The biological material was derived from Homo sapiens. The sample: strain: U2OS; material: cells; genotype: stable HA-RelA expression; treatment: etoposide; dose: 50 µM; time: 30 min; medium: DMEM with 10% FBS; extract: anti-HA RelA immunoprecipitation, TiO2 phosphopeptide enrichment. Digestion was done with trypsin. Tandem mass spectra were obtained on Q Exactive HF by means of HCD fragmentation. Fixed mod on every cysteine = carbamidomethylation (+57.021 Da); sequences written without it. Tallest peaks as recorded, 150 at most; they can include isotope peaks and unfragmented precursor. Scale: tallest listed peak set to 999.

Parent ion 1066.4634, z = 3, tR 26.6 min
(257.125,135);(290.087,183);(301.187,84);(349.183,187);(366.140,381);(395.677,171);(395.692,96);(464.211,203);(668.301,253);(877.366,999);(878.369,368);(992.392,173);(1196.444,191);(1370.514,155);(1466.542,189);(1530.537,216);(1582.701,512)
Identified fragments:
| m/z | ion |
|---|---|
| 257.125 | internal-QQ |
| 349.183 | y3 |
| 464.211 | y4 |
| 668.301 | internal-PAQNQE |
| 877.366 | y8 |
| 878.369 | y8 13C |
| 992.392 | y9 |
| 1196.444 | y11 |
| 1370.514 | y13 |
| 1466.542 | y14-CH4SO |
| 1530.537 | y14 |
Top candidate: LTSQQTVEPAQNQEICSSGM[Oxidation]DPNSDDSSR
P(correct): 0.90
Other candidates: n/a
Chemical formula: C124H201N39O56S2
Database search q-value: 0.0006
From protein: Shugoshin 1 (SGO1, Q5FBB7)
Organism: Homo sapiens
Order not fixed by the main ion series: L1-I15, G19-M20, P22-D25, S27-R29